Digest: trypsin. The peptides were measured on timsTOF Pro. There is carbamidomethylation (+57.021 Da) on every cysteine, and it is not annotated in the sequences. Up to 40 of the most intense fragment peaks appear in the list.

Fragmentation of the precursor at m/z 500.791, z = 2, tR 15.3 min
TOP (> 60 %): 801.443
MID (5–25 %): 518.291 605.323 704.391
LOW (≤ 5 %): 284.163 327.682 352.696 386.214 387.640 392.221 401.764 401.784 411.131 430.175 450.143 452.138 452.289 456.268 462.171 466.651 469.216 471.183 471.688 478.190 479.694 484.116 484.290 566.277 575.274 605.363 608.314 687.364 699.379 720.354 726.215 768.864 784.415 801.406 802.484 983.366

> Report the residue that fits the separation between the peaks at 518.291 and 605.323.
The difference is 87.032, which corresponds to serine (S), residue mass 87.032.

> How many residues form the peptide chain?
The peptide has 9 residues.

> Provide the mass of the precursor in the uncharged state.
With 1.00728 as the proton mass, (m/z − 1.00728) × 2 = 999.567 Da.

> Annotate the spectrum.
518.291 y4, 605.323 y5 +S, 704.391 y6 +V, 352.696 y6++, 801.443 y7 +P, 687.364 y6-NH3, 784.415 y7-NH3, 392.221 y7-H2O++, 456.268 y8-H2O++, 284.163 b6-NH3++

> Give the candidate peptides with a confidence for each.
AKPVSTIER - secure

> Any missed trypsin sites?
No, none.